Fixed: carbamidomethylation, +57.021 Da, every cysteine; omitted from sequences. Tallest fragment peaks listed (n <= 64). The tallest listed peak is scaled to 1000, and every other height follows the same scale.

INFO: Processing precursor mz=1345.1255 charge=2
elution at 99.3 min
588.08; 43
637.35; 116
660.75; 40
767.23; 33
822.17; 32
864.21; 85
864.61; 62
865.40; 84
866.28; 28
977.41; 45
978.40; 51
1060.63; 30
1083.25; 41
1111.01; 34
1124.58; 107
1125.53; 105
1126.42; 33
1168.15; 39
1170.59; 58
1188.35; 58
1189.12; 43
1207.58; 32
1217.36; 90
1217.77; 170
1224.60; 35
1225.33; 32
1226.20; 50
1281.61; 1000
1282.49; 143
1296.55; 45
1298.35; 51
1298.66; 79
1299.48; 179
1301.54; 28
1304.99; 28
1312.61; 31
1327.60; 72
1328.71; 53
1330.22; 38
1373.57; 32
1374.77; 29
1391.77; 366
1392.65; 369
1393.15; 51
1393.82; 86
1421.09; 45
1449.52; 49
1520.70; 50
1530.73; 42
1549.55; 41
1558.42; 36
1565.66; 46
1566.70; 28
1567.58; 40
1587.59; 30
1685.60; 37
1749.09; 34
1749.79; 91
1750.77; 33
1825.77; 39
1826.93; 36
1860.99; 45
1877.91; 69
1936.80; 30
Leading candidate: SQVFSTYQDNQPAVM[Oxidation]IQVFEGER - 0.90
Molecular formula: C117H177N31O40S
Calculated monoisotopic mass: 2688.2490 Da
Error: -4.7 ppm
Matched intensity: 48%
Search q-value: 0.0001
Source protein: Uncharacterized protein (AB1Y20_014575, A0AB34IES0)
Precursor neutral mass: 2688.236 Da
Residues the ladder does not order: S1-N10, P12-V14, M15-I16, Q17-V18, F19-R23
Assignments:
637.35  y5
864.61  y7
1124.58  y9
1391.77  y12
1170.59  b10
1298.66  b11
1565.66  b14
1825.77  b16
1281.61  b11-NH3
1282.49  b11-NH3 13C
1392.65  y12 13C
1566.70  b14 13C
1826.93  b16 13C

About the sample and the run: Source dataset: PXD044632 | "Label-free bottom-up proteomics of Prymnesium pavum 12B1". The sample originates from Prymnesium parvum. Conditions of this sample: strain: 12B1; material: lyophilized cell pellet; extract: tryptic peptides (urea/SDS lysate). The digest was prepared with trypsin. MS/MS on Orbitrap Fusion, fragmentation by CID. The fragment scans are low resolution (about ±0.5 m/z).